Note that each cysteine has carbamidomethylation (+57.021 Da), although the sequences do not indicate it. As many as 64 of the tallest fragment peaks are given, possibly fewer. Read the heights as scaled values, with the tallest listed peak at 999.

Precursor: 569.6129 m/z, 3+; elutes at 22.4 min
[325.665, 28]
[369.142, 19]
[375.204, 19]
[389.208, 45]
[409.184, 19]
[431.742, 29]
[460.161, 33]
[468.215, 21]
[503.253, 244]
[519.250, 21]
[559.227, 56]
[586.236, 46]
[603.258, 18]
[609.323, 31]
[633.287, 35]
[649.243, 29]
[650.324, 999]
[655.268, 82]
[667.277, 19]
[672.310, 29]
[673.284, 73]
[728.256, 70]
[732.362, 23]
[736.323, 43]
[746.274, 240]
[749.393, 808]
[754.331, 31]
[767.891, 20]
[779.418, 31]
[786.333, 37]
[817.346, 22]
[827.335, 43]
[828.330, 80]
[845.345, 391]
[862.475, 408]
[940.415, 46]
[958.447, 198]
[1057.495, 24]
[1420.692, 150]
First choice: ATNPSDCVLVFNDVR
Match confidence: 0.99
Molecular formula: C72H115N21O25S; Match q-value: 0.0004; Residues whose order the peaks leave open: A1-N3, P4-C7, D13-R15
Fragment annotation: {"325.67": "y5++", "375.20": "y6++", "389.21": "y3", "431.74": "y7++", "503.25": "y4", "650.32": "y5", "728.26": "b7-H2O", "732.36": "y6-NH3", "746.27": "b7", "749.39": "y6", "817.35": "a8", "827.34": "b8-H2O", "845.35": "b8", "862.48": "y7", "940.42": "b9-H2O", "1057.50": "b10", "1420.69": "y12"}

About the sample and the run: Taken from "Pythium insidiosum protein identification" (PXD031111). The sample comes from Pythium sp. PV So7. Conditions of this sample: strain: Pi-S; material: cell-free culture filtrate; medium: Sabouraud dextrose broth; time: 7 days; treatment: 37 °C (body temperature). enzyme=trypsin. Analysis was carried out on Bruker Daltonics micrOTOF series.